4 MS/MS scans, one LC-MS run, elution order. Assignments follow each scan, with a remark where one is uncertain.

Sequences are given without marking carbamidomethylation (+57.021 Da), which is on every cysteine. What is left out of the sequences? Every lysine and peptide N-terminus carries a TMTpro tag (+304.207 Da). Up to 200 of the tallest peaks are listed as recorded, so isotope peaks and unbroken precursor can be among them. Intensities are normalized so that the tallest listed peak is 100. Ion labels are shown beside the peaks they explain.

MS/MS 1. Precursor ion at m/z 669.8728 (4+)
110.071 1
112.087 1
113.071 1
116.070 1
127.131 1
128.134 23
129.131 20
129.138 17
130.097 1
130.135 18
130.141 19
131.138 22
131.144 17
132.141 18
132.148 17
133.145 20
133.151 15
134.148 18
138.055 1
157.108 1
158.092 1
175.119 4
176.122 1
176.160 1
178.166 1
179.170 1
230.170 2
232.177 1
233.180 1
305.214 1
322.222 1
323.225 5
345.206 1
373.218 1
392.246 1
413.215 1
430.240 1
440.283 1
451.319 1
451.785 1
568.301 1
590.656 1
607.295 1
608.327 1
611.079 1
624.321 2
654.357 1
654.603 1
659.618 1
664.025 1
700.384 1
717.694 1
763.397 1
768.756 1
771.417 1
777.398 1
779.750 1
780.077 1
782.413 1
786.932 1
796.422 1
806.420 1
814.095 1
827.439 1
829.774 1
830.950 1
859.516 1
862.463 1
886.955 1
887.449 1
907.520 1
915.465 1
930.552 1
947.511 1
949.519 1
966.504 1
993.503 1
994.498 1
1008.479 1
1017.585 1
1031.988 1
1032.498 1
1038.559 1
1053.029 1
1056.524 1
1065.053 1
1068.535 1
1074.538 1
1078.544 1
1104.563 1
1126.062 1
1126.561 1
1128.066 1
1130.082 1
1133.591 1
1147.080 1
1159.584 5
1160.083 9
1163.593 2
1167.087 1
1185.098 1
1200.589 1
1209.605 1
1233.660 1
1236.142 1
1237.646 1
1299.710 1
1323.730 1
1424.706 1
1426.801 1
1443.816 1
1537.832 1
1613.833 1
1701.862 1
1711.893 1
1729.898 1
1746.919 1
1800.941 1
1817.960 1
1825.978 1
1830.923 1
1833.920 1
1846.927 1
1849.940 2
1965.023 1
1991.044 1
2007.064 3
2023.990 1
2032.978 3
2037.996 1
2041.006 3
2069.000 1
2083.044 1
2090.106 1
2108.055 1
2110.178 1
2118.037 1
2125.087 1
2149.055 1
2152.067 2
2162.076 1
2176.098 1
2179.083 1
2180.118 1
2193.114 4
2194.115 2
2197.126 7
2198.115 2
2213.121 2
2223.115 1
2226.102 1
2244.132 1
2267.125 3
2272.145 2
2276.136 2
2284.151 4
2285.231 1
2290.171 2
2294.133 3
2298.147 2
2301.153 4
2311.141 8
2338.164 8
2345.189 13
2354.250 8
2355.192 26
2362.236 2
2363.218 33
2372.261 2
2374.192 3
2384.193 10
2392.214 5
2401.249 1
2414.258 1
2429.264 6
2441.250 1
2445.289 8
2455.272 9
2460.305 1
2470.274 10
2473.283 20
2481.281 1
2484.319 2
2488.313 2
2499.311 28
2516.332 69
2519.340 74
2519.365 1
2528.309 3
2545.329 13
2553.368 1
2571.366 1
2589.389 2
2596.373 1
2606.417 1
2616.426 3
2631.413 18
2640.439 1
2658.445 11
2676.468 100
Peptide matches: none found

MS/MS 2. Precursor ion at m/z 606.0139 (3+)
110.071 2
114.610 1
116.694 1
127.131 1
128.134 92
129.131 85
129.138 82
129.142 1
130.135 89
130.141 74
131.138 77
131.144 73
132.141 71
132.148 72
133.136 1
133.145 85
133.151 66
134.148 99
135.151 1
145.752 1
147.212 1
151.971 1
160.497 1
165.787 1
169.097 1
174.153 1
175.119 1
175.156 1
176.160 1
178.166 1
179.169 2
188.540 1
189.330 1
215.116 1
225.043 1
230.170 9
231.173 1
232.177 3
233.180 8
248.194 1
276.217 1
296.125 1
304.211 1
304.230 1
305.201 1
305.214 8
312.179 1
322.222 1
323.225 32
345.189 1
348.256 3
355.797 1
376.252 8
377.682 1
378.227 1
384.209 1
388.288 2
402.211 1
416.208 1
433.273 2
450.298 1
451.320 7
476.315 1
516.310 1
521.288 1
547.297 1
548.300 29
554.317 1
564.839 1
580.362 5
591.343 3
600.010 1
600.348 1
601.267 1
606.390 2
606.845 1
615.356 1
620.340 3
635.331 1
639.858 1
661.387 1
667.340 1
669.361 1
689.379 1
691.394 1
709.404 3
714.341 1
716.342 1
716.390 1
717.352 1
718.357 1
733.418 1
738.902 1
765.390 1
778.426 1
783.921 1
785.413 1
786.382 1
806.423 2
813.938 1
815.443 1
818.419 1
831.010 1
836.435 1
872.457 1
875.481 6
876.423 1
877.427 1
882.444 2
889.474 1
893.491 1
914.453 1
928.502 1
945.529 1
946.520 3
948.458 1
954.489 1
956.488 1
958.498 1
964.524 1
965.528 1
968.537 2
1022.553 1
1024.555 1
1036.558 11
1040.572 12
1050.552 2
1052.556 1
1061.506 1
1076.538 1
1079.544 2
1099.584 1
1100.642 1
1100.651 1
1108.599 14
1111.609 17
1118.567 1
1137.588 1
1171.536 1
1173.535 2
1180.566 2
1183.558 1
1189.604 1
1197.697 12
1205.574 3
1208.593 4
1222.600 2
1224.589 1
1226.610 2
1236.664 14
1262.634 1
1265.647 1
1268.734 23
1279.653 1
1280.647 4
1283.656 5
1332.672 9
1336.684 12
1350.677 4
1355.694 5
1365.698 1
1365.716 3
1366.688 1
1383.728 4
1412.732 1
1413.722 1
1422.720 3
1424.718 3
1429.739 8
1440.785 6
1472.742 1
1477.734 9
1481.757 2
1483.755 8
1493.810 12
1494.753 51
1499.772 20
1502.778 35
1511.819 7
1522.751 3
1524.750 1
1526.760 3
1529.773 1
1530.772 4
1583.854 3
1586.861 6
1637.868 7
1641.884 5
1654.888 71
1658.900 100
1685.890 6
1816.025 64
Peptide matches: none found

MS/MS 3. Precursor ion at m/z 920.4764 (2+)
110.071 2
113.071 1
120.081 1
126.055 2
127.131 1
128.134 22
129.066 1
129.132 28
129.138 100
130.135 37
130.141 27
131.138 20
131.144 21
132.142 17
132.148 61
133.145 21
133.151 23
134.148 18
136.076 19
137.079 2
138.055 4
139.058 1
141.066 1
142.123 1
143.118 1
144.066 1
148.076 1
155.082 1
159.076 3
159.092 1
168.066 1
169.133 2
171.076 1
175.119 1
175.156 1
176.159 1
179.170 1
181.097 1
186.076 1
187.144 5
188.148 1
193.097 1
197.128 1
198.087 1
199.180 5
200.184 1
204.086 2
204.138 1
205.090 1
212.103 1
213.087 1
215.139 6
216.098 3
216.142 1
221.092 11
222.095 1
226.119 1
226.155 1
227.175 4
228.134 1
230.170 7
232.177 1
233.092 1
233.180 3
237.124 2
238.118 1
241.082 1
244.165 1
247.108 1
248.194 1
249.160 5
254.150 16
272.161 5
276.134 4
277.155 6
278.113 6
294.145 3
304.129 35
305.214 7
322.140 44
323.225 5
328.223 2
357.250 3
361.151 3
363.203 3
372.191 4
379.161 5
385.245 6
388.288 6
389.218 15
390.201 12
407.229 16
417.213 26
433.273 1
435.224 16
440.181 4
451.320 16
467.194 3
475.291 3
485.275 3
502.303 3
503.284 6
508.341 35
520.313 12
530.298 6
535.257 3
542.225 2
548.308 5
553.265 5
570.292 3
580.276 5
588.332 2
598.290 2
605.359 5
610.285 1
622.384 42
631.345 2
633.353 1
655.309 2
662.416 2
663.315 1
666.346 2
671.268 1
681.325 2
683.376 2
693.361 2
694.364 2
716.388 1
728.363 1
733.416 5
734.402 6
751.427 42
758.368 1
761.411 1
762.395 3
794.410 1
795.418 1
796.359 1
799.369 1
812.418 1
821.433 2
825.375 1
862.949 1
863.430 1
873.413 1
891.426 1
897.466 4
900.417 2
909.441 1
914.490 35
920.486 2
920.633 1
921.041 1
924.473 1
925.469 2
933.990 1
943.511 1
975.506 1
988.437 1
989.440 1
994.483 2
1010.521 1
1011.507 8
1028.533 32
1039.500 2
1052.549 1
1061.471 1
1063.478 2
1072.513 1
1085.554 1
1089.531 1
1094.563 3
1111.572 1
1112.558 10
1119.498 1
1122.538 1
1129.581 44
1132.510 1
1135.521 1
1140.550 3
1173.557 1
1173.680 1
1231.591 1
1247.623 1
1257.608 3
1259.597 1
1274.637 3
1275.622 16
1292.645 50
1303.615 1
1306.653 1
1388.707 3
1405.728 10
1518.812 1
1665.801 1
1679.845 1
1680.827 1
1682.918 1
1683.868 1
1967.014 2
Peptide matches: no confident match

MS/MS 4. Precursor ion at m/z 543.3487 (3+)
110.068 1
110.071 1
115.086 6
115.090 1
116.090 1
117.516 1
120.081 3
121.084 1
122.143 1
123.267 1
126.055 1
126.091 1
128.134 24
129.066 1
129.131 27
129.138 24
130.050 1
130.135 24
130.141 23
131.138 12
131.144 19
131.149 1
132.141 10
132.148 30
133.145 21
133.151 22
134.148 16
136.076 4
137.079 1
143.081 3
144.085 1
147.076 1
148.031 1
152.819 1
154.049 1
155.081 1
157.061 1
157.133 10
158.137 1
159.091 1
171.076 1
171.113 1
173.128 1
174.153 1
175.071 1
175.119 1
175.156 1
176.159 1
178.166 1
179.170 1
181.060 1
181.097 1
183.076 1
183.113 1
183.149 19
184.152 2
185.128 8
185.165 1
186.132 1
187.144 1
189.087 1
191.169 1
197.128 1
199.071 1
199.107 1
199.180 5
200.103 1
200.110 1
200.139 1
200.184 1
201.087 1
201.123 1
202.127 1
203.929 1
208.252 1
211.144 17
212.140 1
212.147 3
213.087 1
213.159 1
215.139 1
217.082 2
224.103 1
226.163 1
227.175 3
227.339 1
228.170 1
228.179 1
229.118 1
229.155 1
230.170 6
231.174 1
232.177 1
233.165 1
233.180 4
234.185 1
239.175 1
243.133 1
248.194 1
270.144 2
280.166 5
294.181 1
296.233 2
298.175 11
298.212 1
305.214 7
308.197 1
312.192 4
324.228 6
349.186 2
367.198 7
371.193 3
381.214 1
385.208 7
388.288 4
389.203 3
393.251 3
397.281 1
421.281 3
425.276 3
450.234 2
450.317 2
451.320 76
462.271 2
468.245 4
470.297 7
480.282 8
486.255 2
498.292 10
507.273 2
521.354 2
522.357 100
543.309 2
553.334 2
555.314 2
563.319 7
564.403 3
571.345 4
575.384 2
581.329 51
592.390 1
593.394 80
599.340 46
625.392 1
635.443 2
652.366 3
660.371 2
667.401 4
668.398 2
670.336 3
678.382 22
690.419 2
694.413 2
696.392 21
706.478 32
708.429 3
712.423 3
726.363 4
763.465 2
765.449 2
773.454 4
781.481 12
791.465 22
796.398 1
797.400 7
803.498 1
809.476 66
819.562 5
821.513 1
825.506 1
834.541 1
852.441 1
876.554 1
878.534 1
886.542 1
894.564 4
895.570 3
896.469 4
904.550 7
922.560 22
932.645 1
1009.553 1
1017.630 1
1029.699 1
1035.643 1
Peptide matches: unassigned

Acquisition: Biological source: Rattus norvegicus. Experimental condition: material: hippocampus; time: aged (70 weeks old at start); tmt mix: ethanol gavage and water gavage rats; fraction: 23. Protein digestion was performed with trypsin. Acquired on Q Exactive HF.